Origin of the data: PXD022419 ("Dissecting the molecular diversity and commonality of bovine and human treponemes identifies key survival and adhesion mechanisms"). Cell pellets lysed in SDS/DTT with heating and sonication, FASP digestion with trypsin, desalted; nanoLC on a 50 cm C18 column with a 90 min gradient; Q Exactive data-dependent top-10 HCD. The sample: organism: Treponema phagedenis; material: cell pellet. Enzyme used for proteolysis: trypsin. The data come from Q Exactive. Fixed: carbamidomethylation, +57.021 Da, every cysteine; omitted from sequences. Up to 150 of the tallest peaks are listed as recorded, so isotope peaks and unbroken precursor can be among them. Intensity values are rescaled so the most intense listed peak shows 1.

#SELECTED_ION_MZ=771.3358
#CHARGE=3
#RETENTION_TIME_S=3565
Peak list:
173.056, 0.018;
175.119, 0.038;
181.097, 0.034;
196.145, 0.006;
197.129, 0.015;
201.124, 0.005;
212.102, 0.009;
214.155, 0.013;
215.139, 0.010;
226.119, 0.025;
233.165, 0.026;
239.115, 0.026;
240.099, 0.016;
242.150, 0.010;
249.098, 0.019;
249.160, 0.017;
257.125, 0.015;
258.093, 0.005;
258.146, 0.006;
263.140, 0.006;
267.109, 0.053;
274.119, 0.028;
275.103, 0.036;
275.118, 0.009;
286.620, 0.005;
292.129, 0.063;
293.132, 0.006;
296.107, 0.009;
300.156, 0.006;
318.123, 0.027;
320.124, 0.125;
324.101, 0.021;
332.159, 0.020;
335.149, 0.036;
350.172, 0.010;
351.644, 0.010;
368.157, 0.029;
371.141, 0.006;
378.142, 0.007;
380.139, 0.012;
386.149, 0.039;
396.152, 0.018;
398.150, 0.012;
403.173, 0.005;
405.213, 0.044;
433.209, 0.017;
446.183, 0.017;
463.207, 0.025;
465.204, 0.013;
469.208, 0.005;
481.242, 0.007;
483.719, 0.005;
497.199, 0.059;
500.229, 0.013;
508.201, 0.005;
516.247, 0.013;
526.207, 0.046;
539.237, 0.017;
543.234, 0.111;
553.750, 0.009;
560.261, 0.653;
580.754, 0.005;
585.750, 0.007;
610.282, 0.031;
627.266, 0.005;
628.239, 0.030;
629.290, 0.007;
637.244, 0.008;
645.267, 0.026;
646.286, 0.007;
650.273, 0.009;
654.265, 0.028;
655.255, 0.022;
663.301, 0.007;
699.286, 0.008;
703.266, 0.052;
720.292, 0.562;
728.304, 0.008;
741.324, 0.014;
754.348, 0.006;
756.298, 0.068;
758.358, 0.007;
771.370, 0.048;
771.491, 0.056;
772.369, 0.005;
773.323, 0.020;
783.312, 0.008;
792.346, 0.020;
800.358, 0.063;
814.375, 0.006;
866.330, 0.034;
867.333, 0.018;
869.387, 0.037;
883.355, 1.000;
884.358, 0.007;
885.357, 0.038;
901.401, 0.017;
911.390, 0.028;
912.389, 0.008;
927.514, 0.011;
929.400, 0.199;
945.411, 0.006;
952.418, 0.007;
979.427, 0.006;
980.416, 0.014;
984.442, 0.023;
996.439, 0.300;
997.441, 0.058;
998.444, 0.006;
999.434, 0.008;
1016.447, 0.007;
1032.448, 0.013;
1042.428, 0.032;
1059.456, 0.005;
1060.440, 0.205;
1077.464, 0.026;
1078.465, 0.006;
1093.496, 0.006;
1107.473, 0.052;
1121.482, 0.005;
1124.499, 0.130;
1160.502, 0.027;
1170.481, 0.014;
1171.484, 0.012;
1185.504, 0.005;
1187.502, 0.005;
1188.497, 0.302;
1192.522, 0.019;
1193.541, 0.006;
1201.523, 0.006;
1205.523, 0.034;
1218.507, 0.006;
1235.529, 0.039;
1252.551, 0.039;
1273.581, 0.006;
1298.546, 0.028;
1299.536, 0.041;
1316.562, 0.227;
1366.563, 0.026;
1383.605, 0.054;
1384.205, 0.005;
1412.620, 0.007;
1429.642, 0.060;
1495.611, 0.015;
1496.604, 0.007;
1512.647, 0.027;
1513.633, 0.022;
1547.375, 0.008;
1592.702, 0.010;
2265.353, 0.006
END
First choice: N[Deamidated]GFITEHEMQQLYCPQCR [0.98]
Modifications: deamidation on N1 | Chemical formula: C97H146N28O32S3 | Calculated mass: 2310.9820 Da | Error: +1.5 ppm | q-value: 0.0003 | Protein: Methionine--tRNA ligase (metG, A0A0B7GWC0) | Residues the ladder does not order: N1-G2, T5-E6
Peak identities: 173.056 = b2, 175.119 = y1, 197.129 = int(IT-H2O), 214.155 = int(QL-CO), 215.139 = int(IT), 226.119 = int(PQ), 239.115 = int(EH-CO), 242.150 = int(QL), 249.098 = int(EH-H2O), 257.125 = int(QQ), 258.093 = int(CP), 267.109 = int(EH), 292.129 = a3, 293.132 = a3 M+1, 296.107 = int(YC-CO), 318.123 = y2-NH3, 320.124 = b3, 324.101 = int(YC), 335.149 = y2, 368.157 = int(TEH), 378.142 = int(EHE-H2O), 380.139 = int(HEM-H2O), 386.149 = int(CPQ), 396.152 = int(EHE), 398.150 = int(HEM), 405.213 = a4, 433.209 = b4, 446.183 = y3-NH3, 463.207 = y3, 465.204 = b8++, 481.242 = int(ITEH), 497.199 = int(TEHE), 516.247 = b5-H2O, 526.207 = int(HEMQ), 543.234 = y4-NH3, 560.261 = y4, 585.750 = b10-H2O++, 650.273 = b11-NH3++, 663.301 = b6, 703.266 = y5-NH3, 720.292 = y5, 800.358 = b7, 866.330 = y6-NH3, 867.333 = y6-NH3 M+1, 883.355 = y6, 884.358 = y6 M+1, 901.401 = a8, 911.390 = b8-H2O, 912.389 = b8-H2O M+1, 929.400 = b8, 980.416 = b16-H2O++, 996.439 = y7, 997.441 = y7 M+1, 998.444 = y7 M+2, 1032.448 = a9, 1042.428 = b9-H2O, 1060.440 = b9, 1107.473 = y8-NH3, 1124.499 = y8, 1160.502 = a10, 1170.481 = b10-H2O, 1171.484 = b10-H2O M+1, 1188.497 = b10, 1235.529 = y9-NH3, 1252.551 = y9, 1298.546 = b11-H2O, 1299.536 = b11-NH3, 1316.562 = b11, 1366.563 = y10-NH3, 1383.605 = y10, 1412.620 = b12-NH3, 1429.642 = b12, 1495.611 = y11-NH3, 1496.604 = y11-NH3 M+1, 1512.647 = y11, 1592.702 = b13